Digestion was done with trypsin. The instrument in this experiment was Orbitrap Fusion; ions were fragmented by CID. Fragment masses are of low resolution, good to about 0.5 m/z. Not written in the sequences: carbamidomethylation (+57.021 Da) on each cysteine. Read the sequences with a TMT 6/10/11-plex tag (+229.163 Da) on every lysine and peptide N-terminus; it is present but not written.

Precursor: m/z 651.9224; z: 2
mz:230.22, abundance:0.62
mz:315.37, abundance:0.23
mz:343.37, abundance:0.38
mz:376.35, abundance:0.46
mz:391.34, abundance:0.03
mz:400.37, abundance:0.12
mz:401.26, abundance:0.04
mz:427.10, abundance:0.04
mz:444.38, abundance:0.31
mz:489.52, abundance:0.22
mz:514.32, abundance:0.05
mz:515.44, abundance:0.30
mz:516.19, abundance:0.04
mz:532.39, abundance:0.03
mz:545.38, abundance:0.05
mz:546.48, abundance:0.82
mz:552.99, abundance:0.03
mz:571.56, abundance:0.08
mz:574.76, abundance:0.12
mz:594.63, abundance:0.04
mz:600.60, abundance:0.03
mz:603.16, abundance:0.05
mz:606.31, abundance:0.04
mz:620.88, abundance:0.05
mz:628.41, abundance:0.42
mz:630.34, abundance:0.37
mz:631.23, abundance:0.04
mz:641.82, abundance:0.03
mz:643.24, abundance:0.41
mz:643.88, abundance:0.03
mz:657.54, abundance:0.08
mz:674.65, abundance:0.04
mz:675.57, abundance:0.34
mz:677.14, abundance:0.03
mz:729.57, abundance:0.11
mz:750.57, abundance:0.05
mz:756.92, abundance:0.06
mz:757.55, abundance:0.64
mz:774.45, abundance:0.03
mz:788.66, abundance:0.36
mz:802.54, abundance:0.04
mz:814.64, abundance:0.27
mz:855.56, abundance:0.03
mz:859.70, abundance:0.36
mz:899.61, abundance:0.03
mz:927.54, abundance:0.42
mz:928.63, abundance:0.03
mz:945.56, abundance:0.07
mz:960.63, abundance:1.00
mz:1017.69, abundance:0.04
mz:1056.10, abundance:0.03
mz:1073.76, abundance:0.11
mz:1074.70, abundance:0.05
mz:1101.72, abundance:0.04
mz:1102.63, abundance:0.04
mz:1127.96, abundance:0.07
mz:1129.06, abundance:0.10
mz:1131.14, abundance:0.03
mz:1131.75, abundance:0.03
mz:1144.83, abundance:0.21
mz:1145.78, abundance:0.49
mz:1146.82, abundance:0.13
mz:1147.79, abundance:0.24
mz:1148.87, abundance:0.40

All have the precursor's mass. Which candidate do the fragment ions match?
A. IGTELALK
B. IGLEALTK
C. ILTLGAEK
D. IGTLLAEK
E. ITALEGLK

Answer: E
Series b and y, matched ions: 9 for A, 5 for B, 4 for C, 6 for D and 14 for E.

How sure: 99%
Marked peaks: 315.37 a_1, 343.37 b_1, 376.35 y_1, 444.38 b_2, 489.52 y_2, 515.44 b_3, 546.48 y_3, 600.60 a_4, 628.41 b_4, 643.24 parent-H2O²⁺, 657.54 y_4-H2O, 675.57 y_4, 729.57 a_5, 757.55 b_5, 788.66 y_5, 814.64 b_6, 859.70 y_6, 927.54 b_7, 928.63 b_7 13C, 960.63 y_7